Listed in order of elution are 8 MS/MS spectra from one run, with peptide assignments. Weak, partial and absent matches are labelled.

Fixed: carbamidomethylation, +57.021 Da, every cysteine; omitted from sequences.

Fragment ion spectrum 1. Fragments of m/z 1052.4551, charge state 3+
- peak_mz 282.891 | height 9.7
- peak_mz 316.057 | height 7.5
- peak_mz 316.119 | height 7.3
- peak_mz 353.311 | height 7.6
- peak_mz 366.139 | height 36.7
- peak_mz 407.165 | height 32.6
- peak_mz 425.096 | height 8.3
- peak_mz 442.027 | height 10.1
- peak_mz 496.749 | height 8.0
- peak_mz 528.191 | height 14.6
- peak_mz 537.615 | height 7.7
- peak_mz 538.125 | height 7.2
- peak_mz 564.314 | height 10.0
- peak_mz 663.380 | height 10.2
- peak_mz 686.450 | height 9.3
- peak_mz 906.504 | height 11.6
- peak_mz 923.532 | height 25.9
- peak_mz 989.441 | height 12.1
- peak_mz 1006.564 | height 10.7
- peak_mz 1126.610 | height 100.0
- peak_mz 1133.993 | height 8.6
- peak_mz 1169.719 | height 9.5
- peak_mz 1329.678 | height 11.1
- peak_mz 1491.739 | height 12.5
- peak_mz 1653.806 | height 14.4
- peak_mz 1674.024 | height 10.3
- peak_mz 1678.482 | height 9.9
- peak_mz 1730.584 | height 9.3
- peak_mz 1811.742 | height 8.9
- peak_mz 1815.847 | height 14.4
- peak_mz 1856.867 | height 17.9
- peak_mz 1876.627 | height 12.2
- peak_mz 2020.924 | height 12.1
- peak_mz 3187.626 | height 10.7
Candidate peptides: no reliable match

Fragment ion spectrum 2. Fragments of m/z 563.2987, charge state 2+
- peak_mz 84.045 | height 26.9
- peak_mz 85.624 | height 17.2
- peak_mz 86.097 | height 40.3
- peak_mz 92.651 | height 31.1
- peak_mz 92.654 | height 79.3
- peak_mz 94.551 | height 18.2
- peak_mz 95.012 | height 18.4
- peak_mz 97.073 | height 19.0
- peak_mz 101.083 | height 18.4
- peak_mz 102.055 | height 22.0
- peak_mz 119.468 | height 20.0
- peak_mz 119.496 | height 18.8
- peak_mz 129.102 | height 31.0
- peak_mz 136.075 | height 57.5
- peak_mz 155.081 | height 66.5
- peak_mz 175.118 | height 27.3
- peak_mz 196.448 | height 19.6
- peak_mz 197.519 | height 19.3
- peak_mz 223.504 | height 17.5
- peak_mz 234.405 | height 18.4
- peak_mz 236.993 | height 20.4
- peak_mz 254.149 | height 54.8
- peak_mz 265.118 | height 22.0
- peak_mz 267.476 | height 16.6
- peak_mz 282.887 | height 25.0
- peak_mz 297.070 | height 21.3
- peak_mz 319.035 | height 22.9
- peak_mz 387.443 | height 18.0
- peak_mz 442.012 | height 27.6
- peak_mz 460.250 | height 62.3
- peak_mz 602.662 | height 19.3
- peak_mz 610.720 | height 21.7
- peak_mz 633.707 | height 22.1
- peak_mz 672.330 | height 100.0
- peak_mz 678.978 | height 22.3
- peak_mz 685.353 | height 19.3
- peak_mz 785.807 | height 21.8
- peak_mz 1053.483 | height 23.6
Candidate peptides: unknown

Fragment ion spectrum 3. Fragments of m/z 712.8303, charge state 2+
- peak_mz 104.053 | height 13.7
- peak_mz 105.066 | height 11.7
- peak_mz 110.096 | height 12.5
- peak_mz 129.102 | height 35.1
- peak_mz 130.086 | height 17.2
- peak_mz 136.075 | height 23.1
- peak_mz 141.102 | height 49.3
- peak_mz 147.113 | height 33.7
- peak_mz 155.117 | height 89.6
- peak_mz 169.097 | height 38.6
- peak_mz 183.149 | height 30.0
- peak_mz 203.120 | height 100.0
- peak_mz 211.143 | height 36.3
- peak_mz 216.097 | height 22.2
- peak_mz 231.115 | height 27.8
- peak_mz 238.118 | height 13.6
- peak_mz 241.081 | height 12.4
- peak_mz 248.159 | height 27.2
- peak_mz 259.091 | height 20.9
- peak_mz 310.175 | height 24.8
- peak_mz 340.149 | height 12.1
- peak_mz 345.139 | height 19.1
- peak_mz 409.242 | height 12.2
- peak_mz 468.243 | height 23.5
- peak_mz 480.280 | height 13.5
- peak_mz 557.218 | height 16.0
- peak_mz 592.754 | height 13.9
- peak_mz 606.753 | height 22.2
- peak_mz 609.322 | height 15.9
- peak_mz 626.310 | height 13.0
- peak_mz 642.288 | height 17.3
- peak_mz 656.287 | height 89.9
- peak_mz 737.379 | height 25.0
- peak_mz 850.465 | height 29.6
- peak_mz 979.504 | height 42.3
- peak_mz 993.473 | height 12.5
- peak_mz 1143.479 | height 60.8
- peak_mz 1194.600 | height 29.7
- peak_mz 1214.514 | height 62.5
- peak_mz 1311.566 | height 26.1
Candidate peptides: none found
Seems to contain ions of: VMSQEIQEAVYK/2 at m/z 712.86, with y1 147.113, b2 231.115, y2 310.175, y3 409.242, y4 480.280, y5 609.322, y6 737.379, y7 850.465, y8 979.504, y10 1194.600

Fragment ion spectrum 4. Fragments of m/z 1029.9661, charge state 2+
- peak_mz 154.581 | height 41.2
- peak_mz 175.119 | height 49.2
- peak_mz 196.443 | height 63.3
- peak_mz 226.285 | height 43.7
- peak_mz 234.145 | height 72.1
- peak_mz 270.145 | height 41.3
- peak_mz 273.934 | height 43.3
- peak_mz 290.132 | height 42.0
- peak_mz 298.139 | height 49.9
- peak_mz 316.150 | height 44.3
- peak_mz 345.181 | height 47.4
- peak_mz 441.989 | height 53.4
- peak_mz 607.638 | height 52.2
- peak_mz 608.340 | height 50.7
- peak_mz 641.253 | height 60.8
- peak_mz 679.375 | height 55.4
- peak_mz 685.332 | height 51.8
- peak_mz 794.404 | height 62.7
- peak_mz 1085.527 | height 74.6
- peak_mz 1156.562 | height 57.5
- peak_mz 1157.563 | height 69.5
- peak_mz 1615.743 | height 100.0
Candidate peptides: not identified

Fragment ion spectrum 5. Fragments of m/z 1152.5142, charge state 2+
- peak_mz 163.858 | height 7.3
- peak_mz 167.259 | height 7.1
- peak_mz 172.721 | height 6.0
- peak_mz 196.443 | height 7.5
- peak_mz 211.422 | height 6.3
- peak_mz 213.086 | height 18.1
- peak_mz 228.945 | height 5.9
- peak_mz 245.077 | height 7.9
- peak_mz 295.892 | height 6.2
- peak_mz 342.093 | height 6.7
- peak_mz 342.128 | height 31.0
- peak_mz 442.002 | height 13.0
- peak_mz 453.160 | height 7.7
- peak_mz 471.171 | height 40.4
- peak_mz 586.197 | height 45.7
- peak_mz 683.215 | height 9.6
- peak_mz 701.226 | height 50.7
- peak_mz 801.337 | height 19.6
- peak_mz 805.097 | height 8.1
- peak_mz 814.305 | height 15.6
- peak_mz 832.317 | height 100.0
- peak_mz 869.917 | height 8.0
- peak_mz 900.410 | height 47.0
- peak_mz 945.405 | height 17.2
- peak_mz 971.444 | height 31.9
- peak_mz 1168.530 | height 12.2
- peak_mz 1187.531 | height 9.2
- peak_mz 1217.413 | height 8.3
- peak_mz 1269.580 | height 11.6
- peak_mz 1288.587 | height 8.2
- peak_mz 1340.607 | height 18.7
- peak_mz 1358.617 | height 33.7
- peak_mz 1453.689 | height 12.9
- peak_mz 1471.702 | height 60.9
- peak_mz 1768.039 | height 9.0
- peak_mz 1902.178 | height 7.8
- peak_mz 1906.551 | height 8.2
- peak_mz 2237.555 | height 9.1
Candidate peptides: unassigned

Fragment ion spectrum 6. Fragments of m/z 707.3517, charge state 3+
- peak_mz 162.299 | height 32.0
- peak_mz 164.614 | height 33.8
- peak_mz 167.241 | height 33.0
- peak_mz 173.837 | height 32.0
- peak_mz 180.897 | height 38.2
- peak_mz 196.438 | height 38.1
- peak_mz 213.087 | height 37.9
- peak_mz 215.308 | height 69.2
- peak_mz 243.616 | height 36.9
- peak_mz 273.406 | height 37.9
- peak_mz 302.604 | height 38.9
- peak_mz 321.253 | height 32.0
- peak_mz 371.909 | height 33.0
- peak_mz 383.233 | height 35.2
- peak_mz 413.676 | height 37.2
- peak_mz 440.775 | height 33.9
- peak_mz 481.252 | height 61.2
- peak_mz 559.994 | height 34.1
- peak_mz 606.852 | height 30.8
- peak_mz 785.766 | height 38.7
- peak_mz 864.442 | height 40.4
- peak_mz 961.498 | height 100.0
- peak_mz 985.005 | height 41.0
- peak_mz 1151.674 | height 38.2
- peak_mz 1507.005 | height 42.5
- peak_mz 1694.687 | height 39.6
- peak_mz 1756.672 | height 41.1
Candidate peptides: none found

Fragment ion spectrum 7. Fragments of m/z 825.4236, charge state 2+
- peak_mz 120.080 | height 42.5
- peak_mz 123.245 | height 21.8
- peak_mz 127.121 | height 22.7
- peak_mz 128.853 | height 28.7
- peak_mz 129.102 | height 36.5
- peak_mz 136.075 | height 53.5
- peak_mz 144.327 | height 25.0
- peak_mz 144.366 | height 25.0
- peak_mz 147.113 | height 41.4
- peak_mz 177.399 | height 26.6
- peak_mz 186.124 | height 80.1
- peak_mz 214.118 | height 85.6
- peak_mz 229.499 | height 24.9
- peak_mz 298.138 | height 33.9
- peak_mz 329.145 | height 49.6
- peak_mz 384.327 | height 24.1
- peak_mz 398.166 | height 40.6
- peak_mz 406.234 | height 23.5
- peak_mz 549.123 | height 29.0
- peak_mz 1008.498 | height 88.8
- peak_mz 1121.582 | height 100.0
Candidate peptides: not identified

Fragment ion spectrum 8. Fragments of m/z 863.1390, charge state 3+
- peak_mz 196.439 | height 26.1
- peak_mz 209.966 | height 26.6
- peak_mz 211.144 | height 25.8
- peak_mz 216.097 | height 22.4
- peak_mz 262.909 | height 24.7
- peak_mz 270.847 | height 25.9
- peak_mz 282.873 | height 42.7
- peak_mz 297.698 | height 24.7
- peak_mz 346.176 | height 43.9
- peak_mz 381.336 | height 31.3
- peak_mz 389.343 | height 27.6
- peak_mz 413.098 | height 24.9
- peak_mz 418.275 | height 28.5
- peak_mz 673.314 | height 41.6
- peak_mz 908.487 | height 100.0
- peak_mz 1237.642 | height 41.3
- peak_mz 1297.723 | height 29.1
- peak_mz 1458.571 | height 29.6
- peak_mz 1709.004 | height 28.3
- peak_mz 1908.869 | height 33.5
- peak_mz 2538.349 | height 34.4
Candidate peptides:
1) NTESQIIQLPLIESLPAFLEGFK - 60%
Peaks accounted for:
b2 216.097
b6 673.314
y8 908.487
y11 1237.642

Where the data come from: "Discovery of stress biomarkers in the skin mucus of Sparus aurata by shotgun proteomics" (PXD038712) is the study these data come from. The sample comes from Sparus aurata. Sample conditions: material: skin mucus; treatment: hypoxia. The peptides come from proteins digested with trypsin. MS used: Q Exactive.